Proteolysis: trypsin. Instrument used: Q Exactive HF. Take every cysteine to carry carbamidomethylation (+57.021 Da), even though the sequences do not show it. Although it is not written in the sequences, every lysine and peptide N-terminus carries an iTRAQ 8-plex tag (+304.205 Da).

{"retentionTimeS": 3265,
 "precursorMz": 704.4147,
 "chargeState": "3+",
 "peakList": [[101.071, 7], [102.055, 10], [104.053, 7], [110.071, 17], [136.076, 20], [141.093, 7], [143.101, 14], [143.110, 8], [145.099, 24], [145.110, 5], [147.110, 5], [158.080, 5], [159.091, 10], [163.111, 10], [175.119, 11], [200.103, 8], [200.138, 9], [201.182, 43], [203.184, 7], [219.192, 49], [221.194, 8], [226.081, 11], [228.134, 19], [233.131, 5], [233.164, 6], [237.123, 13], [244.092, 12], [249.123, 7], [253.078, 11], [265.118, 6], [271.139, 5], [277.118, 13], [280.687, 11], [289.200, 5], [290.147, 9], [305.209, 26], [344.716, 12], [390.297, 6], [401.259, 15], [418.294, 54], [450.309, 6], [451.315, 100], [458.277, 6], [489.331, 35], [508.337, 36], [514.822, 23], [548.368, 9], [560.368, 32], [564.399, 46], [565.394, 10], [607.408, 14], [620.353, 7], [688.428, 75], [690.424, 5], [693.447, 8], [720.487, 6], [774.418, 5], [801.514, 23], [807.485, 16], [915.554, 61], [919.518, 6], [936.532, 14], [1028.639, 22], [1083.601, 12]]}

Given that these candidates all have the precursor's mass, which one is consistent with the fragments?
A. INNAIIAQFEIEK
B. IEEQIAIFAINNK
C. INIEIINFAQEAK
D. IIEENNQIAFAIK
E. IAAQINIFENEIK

Result: E, IAAQINIFENEIK.

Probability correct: 0.99
What each peak is: y1 +K (451.315), y2 +I (564.399), y3 +E (693.447), y4 +N (807.485), y5 +E (936.532), y6 +F (1083.601), b1 +I (418.294), b2 +A (489.331), b3 +A (560.368), b4 +Q (688.428), b5 +I (801.514), b6 +N (915.554), b7 +I (1028.639), a1 (390.297), int AQ (200.103), int IN-CO (200.138), int EN-H2O (226.081), int IN (228.134), int EN (244.092), int FE-CO (249.123), int AAQ (271.139), int FE (277.118), imm. Q (101.071), imm. E (102.055), intact tag (305.209)